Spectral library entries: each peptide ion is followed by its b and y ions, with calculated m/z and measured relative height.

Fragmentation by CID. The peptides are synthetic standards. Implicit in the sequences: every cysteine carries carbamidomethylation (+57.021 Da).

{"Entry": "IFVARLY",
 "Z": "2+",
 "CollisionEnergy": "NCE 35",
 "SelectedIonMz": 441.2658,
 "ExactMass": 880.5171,
 "ions": [[182.081,2,"y1"],[261.160,47,"b2"],[295.165,2,"y2"],[311.190,1,"y5++"],[350.729,2,"b6++"],[360.228,8,"b3"],[384.724,2,"y6++"],[431.265,5,"b4"],[451.266,3,"y3"],[522.303,22,"y4"],[587.366,2,"b5"],[621.372,100,"y5"],[700.450,5,"b6"],[768.440,7,"y6"]]}

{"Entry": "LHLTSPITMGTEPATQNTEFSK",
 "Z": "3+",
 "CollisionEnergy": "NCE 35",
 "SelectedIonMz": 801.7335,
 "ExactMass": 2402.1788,
 "ions": [[234.145,1,"y2"],[251.150,2,"b2"],[364.234,3,"b3"],[381.213,8,"y3"],[432.253,2,"b8++"],[465.282,2,"b4"],[477.730,2,"y8++"],[510.256,5,"y4"],[513.249,1,"y9++"],[526.284,4,"b10++"],[552.314,10,"b5"],[561.775,50,"y10++"],[576.808,8,"b11++"],[611.304,4,"y5"],[626.296,6,"y11++"],[641.329,48,"b12++"],[649.367,1,"b6"],[676.820,3,"y12++"],[689.855,2,"b13++"],[705.331,5,"y13++"],[725.346,19,"y6"],[762.451,10,"b7"],[770.851,8,"y14++"],[775.898,9,"b15++"],[821.375,4,"y15++"],[839.927,10,"b16++"],[853.405,8,"y7"],[863.499,9,"b8"],[896.949,3,"b17++"],[926.443,2,"y17++"],[947.472,8,"b18++"],[954.453,13,"y8"],[994.539,12,"b9"],[1011.994,14,"b19++"],[1020.483,2,"y19++"],[1025.490,4,"y9"],[1051.560,5,"b10"],[1077.025,9,"y20++"],[1085.528,17,"b20++"],[1122.543,100,"y10"],[1129.044,10,"b21++"],[1152.608,4,"b11"],[1251.585,5,"y11"],[1281.651,25,"b12"],[1352.633,1,"y12"],[1409.654,2,"y13"],[1449.741,1,"b14"]]}

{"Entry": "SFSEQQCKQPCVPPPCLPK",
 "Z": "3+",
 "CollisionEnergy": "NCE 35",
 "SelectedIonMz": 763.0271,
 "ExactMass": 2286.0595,
 "ions": [[356.197,1,"y6++"],[357.250,7,"y3"],[404.723,21,"y7++"],[451.182,1,"b4"],[562.245,4,"b9++"],[579.241,2,"b5"],[582.799,42,"y10++"],[610.772,2,"b10++"],[614.333,3,"y5"],[646.828,3,"y11++"],[690.787,10,"b11++"],[707.299,3,"b6"],[710.876,4,"y12++"],[711.386,10,"y6"],[740.321,69,"b12++"],[788.848,2,"b13++"],[790.891,6,"y13++"],[808.439,100,"y7"],[854.920,5,"y14++"],[867.330,3,"b7"],[907.507,8,"y8"],[918.950,4,"y15++"],[995.425,4,"b8"],[1022.458,2,"b17++"],[1026.987,1,"y17++"],[1067.538,2,"y9"],[1123.484,23,"b9"],[1164.590,6,"y10"],[1479.635,7,"b12"]]}

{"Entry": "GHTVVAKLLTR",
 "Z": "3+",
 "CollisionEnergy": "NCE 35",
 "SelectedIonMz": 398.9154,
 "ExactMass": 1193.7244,
 "ions": [[175.119,2,"y1"],[195.088,25,"b2"],[251.671,15,"y4++"],[276.167,16,"y2"],[296.135,6,"b3"],[315.719,7,"y5++"],[347.206,3,"b7++"],[351.237,7,"y6++"],[389.251,66,"y3"],[450.305,13,"y8++"],[460.290,3,"b9++"],[494.272,8,"b5"],[500.829,100,"y9++"],[502.335,59,"y4"],[510.814,1,"b10++"],[565.309,15,"b6"],[569.359,2,"y10++"],[630.430,6,"y5"],[693.404,5,"b7"],[701.467,5,"y6"],[800.535,3,"y7"]]}

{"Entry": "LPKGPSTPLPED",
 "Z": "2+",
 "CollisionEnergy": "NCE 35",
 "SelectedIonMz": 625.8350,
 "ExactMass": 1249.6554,
 "ions": [[211.144,1,"b2"],[263.087,1,"y2"],[339.239,3,"b3"],[360.140,59,"y3"],[396.261,1,"b4"],[473.224,1,"y4"],[493.313,2,"b5"],[494.795,3,"b10++"],[559.316,12,"b11++"],[569.293,22,"y11++"],[570.277,14,"y5"],[580.345,2,"b6"],[671.325,3,"y6"],[681.393,22,"b7"],[778.446,4,"b8"],[855.409,3,"y8"],[891.530,100,"b9"],[912.431,8,"y9"],[1040.526,3,"y10"]]}